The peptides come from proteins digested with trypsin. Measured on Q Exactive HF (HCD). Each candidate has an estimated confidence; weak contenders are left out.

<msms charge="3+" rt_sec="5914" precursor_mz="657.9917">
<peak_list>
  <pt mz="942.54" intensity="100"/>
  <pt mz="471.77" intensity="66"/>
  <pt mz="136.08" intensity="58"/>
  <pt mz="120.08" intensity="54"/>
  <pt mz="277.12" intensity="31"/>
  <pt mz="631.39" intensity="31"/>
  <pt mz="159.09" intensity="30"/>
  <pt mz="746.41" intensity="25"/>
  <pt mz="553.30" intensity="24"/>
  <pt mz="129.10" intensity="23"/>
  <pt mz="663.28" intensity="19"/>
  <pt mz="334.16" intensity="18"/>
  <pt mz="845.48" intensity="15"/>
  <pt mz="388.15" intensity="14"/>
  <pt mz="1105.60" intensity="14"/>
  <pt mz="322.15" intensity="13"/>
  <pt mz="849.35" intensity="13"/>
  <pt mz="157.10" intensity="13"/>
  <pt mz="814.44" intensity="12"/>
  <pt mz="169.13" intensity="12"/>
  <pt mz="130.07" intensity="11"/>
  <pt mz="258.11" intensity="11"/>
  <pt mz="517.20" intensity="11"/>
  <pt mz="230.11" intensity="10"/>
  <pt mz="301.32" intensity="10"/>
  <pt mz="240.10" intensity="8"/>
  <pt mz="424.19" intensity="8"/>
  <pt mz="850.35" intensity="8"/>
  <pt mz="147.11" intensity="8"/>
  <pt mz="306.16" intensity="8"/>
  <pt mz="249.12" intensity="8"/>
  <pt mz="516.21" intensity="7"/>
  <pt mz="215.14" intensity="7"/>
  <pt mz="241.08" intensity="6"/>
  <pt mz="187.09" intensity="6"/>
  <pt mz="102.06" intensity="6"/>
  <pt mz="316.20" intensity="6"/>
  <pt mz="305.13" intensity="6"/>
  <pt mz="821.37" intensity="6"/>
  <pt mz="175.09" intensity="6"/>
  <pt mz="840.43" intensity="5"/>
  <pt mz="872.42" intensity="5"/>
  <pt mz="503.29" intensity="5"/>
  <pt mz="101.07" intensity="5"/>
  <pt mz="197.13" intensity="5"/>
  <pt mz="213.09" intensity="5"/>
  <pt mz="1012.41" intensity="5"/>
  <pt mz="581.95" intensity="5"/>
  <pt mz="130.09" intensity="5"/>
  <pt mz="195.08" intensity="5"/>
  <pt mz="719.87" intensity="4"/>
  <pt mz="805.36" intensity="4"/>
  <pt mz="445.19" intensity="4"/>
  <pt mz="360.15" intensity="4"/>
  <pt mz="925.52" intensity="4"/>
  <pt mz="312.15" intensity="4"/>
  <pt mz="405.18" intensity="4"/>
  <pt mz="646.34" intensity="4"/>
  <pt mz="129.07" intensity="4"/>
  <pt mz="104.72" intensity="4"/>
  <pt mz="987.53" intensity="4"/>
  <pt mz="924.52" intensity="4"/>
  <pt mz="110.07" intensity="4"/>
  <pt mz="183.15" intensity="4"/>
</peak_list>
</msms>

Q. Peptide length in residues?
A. Residues: 16.

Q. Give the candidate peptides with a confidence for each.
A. QEFEFWYPVDLRASGK, 0.99

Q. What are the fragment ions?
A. 101.07: a_1, 102.06: imm. E, 120.08: imm. F, 129.10: y_1-H2O, 130.09: y_1-NH3, 136.08: imm. Y, 147.11: y_1, 159.09: imm. W, 169.13: int. PV-CO, 197.13: int. PV, 230.11: a_2, 240.10: b_2-H2O, 241.08: b_2-NH3, 249.12: int. EF-CO, 258.11: b_2, 277.12: int. EF, 306.16: int. FW-CO, 312.15: int. PVD, 316.20: y_6++, 334.16: int. FW, 388.15: b_3-NH3, 405.18: b_3, 424.19: int. FEF, 471.77: y_9++, 516.21: b_4-H2O, 517.20: b_4-NH3, 553.30: y_10++, 631.39: y_6, 646.34: y_11++, 663.28: b_5-H2O, 719.87: y_12++, 746.41: y_7, 845.48: y_8, 849.35: b_6-H2O, 850.35: b_6-NH3, 924.52: y_9-H2O, 925.52: y_9-NH3, 942.54: y_9, 1012.41: b_7-H2O, 1105.60: y_10

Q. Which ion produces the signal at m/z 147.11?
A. m/z 147.11, ion y_1, the last residue (K), charge 1+.

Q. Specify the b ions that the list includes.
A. b2 and b3.